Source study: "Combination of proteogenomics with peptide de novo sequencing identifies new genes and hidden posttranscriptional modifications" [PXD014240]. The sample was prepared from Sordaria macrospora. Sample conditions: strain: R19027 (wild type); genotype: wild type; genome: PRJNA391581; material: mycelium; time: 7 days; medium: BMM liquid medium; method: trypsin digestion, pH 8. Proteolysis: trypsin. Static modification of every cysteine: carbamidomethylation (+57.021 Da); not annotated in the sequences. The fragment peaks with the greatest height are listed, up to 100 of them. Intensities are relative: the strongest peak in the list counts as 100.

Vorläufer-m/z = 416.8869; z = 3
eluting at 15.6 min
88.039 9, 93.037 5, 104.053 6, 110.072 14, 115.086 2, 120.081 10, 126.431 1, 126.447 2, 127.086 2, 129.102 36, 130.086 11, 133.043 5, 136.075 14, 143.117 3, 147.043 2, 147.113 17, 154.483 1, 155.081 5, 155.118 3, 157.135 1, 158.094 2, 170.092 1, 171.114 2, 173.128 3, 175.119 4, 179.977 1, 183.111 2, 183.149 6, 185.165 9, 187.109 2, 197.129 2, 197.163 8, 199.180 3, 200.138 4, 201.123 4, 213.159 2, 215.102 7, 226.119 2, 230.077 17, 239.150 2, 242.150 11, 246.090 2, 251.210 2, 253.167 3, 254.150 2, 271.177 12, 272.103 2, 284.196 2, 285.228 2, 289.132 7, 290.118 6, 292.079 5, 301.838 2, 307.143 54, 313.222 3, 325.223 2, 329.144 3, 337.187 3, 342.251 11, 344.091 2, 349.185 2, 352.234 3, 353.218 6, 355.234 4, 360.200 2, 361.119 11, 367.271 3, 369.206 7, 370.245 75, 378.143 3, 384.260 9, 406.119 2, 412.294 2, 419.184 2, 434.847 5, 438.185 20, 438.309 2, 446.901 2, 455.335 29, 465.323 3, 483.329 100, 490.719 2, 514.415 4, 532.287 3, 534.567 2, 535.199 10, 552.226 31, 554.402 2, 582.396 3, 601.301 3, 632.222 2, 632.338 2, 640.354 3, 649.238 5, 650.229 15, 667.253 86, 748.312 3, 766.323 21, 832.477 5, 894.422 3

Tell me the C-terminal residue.
Lysine (K)

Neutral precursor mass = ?
From (m/z − 1.00728) × 3 we get 1247.639 Da.

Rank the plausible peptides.
KAAVIVDNMCK
Estimated confidence: almost certain, 99%

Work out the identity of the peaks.
147.113 y1
307.143 y2
438.185 y3
552.226 y4
667.253 y5
766.323 y6
200.138 b2
271.177 b3
370.245 b4
483.329 b5
582.396 b6
129.102 y1-H2O
130.086 y1-NH3
289.132 y2-H2O
290.118 y2-NH3
535.199 y4-NH3
649.238 y5-H2O
650.229 y5-NH3
748.312 y6-H2O
183.111 b2-NH3
253.167 b3-H2O
254.150 b3-NH3
127.086 b3-H2O++
352.234 b4-H2O
353.218 b4-NH3
465.323 b5-H2O
342.251 a4
455.335 a5
554.402 a6
143.117 int. AV-CO
171.114 int. AV
185.165 int. VI-CO
187.109 int. VD-CO
213.159 int. VI
215.102 int. VD
230.077 int. DN
242.150 int. AAV
246.090 int. NM
284.196 int. AVI
292.079 int. MC
329.144 int. VDN
355.234 int. AAVI
361.119 int. DNM
406.119 int. NMC
88.039 immonium D
104.053 immonium M
133.043 immonium C(cam)

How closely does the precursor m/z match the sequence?
Against the calculated m/z of 416.8861, the error is +1.8 ppm.

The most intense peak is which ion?
The identity of the m/z 483.329 peak is b5: the first 5 residues (KAAVI), charge 1+.

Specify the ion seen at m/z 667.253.
The peak at m/z 667.253 is the ion y5, which here means the last 5 residues (DNMCK), charge 1+.

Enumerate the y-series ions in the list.
y1, y2, y3, y4, y5 and y6.